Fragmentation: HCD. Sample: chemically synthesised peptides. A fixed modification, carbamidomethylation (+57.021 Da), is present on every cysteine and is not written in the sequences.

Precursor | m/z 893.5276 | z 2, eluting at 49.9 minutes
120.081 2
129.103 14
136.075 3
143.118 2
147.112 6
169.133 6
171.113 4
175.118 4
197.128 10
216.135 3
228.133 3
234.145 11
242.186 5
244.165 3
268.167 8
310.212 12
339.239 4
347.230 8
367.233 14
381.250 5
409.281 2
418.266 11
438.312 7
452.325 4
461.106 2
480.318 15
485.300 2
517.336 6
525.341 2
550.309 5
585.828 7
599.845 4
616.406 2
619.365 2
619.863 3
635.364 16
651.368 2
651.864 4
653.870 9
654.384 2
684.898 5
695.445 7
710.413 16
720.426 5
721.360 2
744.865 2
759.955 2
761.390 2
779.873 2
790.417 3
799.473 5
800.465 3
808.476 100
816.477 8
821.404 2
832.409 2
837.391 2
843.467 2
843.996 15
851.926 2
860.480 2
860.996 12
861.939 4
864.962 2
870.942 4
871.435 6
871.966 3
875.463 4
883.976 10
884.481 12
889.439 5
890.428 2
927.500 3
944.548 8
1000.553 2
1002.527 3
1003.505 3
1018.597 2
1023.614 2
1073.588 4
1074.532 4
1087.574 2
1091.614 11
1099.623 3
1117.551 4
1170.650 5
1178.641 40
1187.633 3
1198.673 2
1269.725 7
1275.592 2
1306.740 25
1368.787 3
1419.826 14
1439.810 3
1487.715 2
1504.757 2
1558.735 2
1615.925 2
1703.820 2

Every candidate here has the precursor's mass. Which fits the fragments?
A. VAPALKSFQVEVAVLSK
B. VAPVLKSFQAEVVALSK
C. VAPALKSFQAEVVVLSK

(B)

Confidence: 0.99
Peaks accounted for:
imm(F)	120.081
y1-H2O	129.103
a2	143.118
y1	147.112
internal-PV-CO	169.133
b2	171.113
internal-PV	197.128
y2-H2O	216.135
y2	234.145
internal-LK	242.186
b3	268.167
internal-PVL	310.212
a4	339.239
y3	347.230
b4	367.233
internal-APVL	381.250
y4	418.266
a5	452.325
b5	480.318
y5	517.336
internal-PVLKS	525.341
b11²⁺	585.828
y6	616.406
b12²⁺	635.364
y12²⁺	653.870
b13²⁺	684.898
b7	695.445
y13²⁺	710.413
b14²⁺	720.426
y14²⁺	759.955
y15-H2O²⁺	799.473
y15²⁺	808.476
y8	816.477
y16²⁺	843.996
y9-NH3	927.500
y9	944.548
b10-H2O	1023.614
y10-H2O	1073.588
y10	1091.614
b11	1170.650
y11	1178.641
b12	1269.725
y12	1306.740
b13	1368.787
y13	1419.826
b14	1439.810
y15	1615.925